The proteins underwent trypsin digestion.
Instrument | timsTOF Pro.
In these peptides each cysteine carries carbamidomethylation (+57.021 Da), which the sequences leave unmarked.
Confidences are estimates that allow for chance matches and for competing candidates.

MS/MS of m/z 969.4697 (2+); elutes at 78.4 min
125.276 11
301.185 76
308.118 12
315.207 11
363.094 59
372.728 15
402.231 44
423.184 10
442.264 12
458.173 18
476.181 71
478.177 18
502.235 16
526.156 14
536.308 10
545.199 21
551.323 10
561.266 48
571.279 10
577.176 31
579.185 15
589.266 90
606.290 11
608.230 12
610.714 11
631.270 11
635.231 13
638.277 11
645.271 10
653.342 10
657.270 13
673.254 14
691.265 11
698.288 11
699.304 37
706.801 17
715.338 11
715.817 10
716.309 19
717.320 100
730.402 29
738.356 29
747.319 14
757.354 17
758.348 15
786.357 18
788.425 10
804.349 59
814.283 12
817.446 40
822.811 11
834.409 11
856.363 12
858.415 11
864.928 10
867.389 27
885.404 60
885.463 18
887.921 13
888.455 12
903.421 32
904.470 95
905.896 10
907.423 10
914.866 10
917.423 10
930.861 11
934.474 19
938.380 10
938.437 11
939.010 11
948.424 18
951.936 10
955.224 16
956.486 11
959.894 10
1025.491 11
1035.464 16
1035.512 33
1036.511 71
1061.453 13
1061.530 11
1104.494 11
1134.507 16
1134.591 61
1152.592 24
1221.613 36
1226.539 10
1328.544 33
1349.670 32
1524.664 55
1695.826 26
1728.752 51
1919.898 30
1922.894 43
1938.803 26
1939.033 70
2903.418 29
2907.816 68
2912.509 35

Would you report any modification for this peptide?
No reportable modification.

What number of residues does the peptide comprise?
19 residues in total.

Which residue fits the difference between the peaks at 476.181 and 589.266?
Gap: 113.085 | Match: leucine or isoleucine (L/I) | Residue mass: 113.084

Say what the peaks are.
y3 +PGK	301.185
y4 +T	402.231
y8	730.402
y9 +S	817.446
y10 +S	904.470
y11 +M	1035.512
y12 +V	1134.591
y13 +S	1221.613
y14 +Q	1349.670
y16^2 +IL	788.425
b3 +SCD	363.094
b4 +I	476.181
b5 +L	589.266
b6 +Q	717.320
b7 +S	804.349
b8 +V	903.421
y18-NH3^2	917.423
b4-H2O	458.173
b6-H2O	699.304
b7-H2O	786.357
b8-H2O	885.404
a5	561.266
internal ILQS	442.264
internal CDIL	502.235

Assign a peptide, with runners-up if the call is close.
SCDILQSVMSSGSALTPGK [secure]